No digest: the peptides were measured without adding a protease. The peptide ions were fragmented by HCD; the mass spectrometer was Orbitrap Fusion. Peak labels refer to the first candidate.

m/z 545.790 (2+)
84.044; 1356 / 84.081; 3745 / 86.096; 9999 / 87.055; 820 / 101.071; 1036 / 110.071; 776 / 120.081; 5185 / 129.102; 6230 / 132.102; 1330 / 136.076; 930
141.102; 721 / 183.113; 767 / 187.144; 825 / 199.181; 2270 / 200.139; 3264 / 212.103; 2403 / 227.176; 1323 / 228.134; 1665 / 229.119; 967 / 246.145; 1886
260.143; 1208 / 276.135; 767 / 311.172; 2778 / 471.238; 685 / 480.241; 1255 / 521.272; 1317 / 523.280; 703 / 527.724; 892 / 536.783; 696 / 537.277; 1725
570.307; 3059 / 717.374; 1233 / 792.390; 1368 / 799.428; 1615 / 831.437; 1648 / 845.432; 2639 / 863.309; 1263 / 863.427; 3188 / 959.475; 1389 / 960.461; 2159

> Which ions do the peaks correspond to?
132.10,y1 +L
246.15,y2 +N
521.27,y4 +FQ
831.44,y7 +PNV
260.14,b2 +KM
471.24,b4 +PN
570.31,b5 +V
717.37,b6 +F
845.43,b7 +Q
959.48,b8 +N
480.24,b8²⁺
228.13,y2-H2O
229.12,y2-NH3
536.78,prec-H2O²⁺
537.28,prec-NH3²⁺
212.10,int(PN)
276.14,int(FQ)
311.17,int(PNV)
84.04,imm Q-NH3
84.08,imm K-NH3
86.10,imm L/I
87.06,imm N
101.07,imm Q
120.08,imm F

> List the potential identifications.
KMPNVFQNL (high, 99%)

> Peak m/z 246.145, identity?
m/z 246.145 is labelled y2, which refers to the last 2 residues (NL), charge 1+.